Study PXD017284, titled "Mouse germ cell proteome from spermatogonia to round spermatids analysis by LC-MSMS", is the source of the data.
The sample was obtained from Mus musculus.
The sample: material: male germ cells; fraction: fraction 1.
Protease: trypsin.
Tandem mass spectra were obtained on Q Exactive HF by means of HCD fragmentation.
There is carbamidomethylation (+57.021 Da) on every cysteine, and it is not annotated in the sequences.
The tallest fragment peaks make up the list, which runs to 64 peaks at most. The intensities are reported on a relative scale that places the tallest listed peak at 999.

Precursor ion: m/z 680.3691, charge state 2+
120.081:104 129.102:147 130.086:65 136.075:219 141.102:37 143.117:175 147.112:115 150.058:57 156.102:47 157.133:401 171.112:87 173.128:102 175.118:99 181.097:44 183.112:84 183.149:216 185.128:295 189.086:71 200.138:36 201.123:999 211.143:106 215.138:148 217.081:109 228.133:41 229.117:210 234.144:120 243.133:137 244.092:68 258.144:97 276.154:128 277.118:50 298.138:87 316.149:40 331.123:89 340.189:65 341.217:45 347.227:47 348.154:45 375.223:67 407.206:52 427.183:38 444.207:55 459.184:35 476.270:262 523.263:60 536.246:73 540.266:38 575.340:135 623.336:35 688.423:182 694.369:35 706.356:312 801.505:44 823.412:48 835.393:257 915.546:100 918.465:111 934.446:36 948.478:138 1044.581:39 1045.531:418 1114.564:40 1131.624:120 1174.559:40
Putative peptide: DLSENLLVTVEK (prob. 99%)
Modified residues: none; Formula: C59H102N14O22; Bonds covered: 10 of 11; Taxon: Mus musculus; Order taken from the database: D1-L2
What each peak is:
120.081 104 none
129.102 147 y1-H2O
130.086 65 y1-NH3
136.075 219 none
141.102 37 none
143.117 175 none
147.112 115 y1
150.058 57 none
156.102 47 none
157.133 401 none
171.112 87 none
173.128 102 none
175.118 99 none
181.097 44 none
183.112 84 none
183.149 216 none
185.128 295 none
189.086 71 none
200.138 36 none
201.123 999 a2
211.143 106 none
215.138 148 none
217.081 109 none
228.133 41 none
229.117 210 b2
234.144 120 none
243.133 137 none
244.092 68 none
258.144 97 y2-H2O
276.154 128 y2
277.118 50 none
298.138 87 b3-H2O
316.149 40 b3
331.123 89 int(SEN)
340.189 65 none
341.217 45 int(NLL)
347.227 47 none
348.154 45 none
375.223 67 y3
407.206 52 none
427.183 38 b4-H2O
444.207 55 int(LSEN)
459.184 35 none
476.270 262 y4
523.263 60 none
536.246 73 none
540.266 38 none
575.340 135 y5
623.336 35 none
688.423 182 y6
694.369 35 none
706.356 312 none
801.505 44 y7
823.412 48 none
835.393 257 none
915.546 100 y8
918.465 111 none
934.446 36 none
948.478 138 none
1044.581 39 y9
1045.531 418 none
1114.564 40 none
1131.624 120 y10
1174.559 40 none
Probable co-eluting peptide: ALEPLEGLETMR, charge 2, m/z 679.85; its peaks: 175.12 = y1, 185.13 = b2, 407.21 = y3, 536.25 = y4, 706.36 = y6, 835.39 = y7, 948.48 = y8, 1045.53 = y9